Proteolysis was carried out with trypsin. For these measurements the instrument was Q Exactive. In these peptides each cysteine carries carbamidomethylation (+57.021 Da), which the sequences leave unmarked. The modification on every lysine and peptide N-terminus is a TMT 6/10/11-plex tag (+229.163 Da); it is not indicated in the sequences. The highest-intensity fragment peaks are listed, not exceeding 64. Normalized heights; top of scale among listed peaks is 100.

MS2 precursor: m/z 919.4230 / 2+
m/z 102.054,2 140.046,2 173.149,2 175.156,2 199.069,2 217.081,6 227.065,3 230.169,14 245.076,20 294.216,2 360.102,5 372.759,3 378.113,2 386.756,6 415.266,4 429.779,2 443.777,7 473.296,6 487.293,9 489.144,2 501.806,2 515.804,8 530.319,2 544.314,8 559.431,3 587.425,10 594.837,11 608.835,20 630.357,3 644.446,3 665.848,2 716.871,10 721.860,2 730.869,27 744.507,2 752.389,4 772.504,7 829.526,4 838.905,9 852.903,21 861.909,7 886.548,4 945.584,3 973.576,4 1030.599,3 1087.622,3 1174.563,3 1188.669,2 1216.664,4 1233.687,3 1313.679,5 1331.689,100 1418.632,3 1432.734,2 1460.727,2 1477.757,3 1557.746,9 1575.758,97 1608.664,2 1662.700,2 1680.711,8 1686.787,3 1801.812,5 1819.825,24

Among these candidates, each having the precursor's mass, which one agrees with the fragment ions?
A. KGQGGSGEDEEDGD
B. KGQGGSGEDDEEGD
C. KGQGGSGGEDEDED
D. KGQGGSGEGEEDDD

It is C, KGQGGSGGEDEDED. Ion types: b and y; matched: 9 for A, 9 for B, 18 for C and 11 for D.

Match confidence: 99%
Peak labels: 1331.689 is b10+ | 1575.758 is b12+ | 730.869 is b11++ | 852.903 is b13++ | 245.076 is y2-H2O+ | 608.835 is b9++ | 230.169 is tag ion | 587.425 is b1+ | 1557.746 is b12-H2O+ | 515.804 is b7++ | 544.314 is b8++ | 772.504 is b3+ | 360.102 is y3-H2O+ | 1313.679 is b10-H2O+ | 886.548 is b5+ | 973.576 is b6+ | 1216.664 is b9+ | 829.526 is b4+ | 559.431 is a1+ | 1087.622 is b8+ | 1030.599 is b7+ | 644.446 is b2+ | 1686.787 is b13-H2O+ | 945.584 is a6+ | 744.507 is a3+ | 1188.669 is a9+ | 102.054 is imm. E | 489.144 is y4-H2O+ | 1460.727 is b11+ | 721.860 is b11-H2O++ | 378.113 is y3+ | 1432.734 is a11+